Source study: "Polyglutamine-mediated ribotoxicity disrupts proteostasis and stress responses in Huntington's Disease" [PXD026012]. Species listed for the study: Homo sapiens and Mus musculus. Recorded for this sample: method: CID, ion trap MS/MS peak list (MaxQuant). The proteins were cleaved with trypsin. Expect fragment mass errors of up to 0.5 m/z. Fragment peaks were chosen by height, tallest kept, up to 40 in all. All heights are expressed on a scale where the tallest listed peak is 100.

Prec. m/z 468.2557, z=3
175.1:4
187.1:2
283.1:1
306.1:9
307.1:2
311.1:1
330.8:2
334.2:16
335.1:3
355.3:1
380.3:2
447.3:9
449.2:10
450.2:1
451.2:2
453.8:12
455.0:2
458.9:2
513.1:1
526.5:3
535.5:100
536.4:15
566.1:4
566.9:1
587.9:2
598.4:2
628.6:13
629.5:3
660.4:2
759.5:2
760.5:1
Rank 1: FWYFVSQLK(cam)K
Assignment confidence: possible, 60%
Alternatives: FWYFVSQLKK(cam), unlikely, 10%; none of these, unlikely, 30%
Observed mass: 1401.745 Da
Annotation (top candidate):
175.1:4 n/a
187.1:2 n/a
283.1:1 n/a
306.1:9 a2
307.1:2 n/a
311.1:1 n/a
330.8:2 y5^2+
334.2:16 b2
335.1:3 n/a
355.3:1 n/a
380.3:2 n/a
447.3:9 n/a
449.2:10 n/a
450.2:1 n/a
451.2:2 n/a
453.8:12 y7^2+
455.0:2 n/a
458.9:2 n/a
513.1:1 n/a
526.5:3 y8-18^2+
535.5:100 y8^2+
536.4:15 n/a
566.1:4 n/a
566.9:1 n/a
587.9:2 n/a
598.4:2 n/a
628.6:13 y9^2+
629.5:3 n/a
660.4:2 y5
759.5:2 y6
760.5:1 y6 isotope